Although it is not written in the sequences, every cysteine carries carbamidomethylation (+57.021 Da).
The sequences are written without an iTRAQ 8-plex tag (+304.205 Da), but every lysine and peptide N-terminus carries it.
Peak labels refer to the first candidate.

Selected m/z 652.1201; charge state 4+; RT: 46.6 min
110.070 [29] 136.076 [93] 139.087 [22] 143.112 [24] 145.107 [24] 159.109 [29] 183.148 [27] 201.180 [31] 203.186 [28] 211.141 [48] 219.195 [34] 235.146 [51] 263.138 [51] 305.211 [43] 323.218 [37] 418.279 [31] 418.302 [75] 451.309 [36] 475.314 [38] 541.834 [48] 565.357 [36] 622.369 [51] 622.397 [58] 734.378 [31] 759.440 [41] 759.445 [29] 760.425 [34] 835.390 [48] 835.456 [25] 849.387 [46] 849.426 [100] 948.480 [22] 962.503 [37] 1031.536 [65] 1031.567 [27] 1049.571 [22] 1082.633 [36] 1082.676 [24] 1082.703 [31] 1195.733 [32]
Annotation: H immonium (110.070) | Y immonium (136.076) | cleaved tag (305.211) | b1+ (418.302) | b2+ (475.314) | y7++ (541.834) | y2+ (565.357) | y4+ (759.440) | b6+ (849.426) | b7+ (962.503) | b8-H2O+ (1031.536) | y7+ (1082.676) | y8+ (1195.733)
Ranking:
1. LGSGDDISVYVIPLIHGNK	good, 90%
Modifications: only the fixed ones
Formula: C104[13C]14H193N29[15N]2O34
Monoisotopic mass: 2604.4737 Da
Precursor mass error: -8.6 ppm
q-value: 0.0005
Source protein: PPM-type phosphatase domain-containing protein (PPM1H, A0ABI7XNA8)
Species: Felis catus
Measured neutral mass: 2604.451 Da
Order not shown by the fragments: S3-D6, S8-V11, P13-I15, H16-G17, N18-K19

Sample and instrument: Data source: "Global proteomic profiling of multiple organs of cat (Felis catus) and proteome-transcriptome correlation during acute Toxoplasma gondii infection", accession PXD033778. The material is from Felis catus. Sample conditions: time: 7 days post-infection. Peptides were generated by digestion with trypsin. Acquisition was done on TripleTOF 5600.